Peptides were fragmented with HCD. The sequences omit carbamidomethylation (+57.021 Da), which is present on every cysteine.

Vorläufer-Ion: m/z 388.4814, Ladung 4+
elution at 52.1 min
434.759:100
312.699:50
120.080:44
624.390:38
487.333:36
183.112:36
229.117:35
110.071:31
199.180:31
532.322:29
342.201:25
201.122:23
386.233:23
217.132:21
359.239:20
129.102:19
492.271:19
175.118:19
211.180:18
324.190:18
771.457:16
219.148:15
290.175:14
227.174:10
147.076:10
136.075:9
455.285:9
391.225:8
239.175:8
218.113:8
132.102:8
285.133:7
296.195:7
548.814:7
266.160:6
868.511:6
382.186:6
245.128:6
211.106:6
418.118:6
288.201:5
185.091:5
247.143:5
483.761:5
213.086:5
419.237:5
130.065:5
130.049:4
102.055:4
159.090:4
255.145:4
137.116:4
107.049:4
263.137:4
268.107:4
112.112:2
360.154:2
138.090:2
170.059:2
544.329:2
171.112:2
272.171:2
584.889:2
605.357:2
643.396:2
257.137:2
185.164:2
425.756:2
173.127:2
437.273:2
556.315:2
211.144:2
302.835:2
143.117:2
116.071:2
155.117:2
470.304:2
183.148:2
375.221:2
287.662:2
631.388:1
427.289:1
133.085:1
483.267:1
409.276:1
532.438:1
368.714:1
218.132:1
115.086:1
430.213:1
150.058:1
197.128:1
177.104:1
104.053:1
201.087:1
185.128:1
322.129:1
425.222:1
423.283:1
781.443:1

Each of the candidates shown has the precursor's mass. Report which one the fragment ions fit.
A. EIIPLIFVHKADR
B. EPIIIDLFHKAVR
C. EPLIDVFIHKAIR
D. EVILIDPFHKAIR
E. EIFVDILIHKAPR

It is D, EVILIDPFHKAIR. For the b and y ions, the match counts are 2 for A, 1 for B, 6 for C, 17 for D and 2 for E.

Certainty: confident
Interpreted peaks: y(7)++ 434.76, y(5)++ 312.70, F immonium 120.08, y(5) 624.39, y(4) 487.33, b(2) 229.12, H immonium 110.07, internal-IL-CO 199.18, b(3) 342.20, a(2) 201.12, y(6)++ 386.23, internal-PF-CO 217.13, y(3) 359.24, y(8)++ 492.27, y(1) 175.12, b(3)-H2O 324.19, y(6) 771.46, y(7)+++ 290.18, internal-IL 227.17, b(4) 455.29, internal-FH 285.13, y(9)++ 548.81, internal-HK 266.16, y(7) 868.51, internal-PFH 382.19, internal-PF 245.13, b(2)-H2O 211.11, y(2) 288.20, internal-DP-CO 185.09, y(8)-NH3++ 483.76, internal-DP 213.09, a(1) 102.06, internal-DPF 360.15, y(10)++ 605.36, internal-FH-CO 257.14, b(4)-H2O 437.27, y(4)-NH3 470.30, a(4) 427.29, y(8)-H2O++ 483.27, internal-AI 185.13